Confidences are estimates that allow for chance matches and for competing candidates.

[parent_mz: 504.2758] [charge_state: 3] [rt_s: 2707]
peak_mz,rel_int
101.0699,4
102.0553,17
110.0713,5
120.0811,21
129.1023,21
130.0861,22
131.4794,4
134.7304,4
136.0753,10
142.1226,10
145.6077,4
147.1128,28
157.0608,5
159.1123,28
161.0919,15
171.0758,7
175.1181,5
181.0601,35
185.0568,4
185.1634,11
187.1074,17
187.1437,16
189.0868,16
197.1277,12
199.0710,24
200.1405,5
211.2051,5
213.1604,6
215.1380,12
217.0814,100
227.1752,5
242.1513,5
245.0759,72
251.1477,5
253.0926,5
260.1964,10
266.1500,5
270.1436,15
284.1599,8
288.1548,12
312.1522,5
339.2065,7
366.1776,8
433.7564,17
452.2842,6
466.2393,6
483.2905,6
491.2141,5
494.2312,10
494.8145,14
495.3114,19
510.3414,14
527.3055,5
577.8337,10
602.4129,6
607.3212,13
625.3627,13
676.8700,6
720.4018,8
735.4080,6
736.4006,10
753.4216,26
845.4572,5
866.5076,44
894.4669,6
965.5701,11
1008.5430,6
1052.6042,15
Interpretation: DEITSVLQDHLIK
How sure: 0.99
Chemical formula: C66H111N17O23
Share of listed intensity explained: 70%
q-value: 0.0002
Species: Homo sapiens
Observed mass: 1509.806 Da
Peaks accounted for: 101.0699 (immonium Q), 102.0553 (immonium E), 110.0713 (immonium H), 129.1023 (y1-H2O), 130.0861 (y1-NH3), 147.1128 (y1), 159.1123 (int SV-CO), 161.0919 (int TS-CO), 171.0758 (int TS-H2O), 185.1634 (int VL-CO), 187.1074 (int SV), 187.1437 (y3^2), 189.0868 (int TS), 197.1277 (int IT-H2O), 213.1604 (int VL), 215.1380 (int IT), 217.0814 (a2), 227.1752 (int LI), 242.1513 (int LQ), 245.0759 (b2), 251.1477 (int HL), 253.0926 (int DH), 260.1964 (y2), 270.1436 (int TSV-H2O), 288.1548 (int TSV), 366.1776 (int DHL), 433.7564 (y7^2), 483.2905 (y8^2), 494.2312 (int LQDH), 510.3414 (y4), 625.3627 (y5), 735.4080 (y6-H2O), 736.4006 (y6-NH3), 753.4216 (y6), 866.5076 (y7), 965.5701 (y8), 1052.6042 (y9)

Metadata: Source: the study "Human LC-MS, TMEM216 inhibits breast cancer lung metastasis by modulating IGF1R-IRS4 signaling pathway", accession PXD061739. Sample: Homo sapiens. The sample: strain: 293FT; material: cells; genotype: Flag-TMEM216 expression; treatment: Flag pull-down, bait TMEM216; extract: anti-Flag affinity eluate, SDS-PAGE gel band. Proteolysis was carried out with trypsin. The fragmentation method was HCD, and the measurements were made on Q Exactive.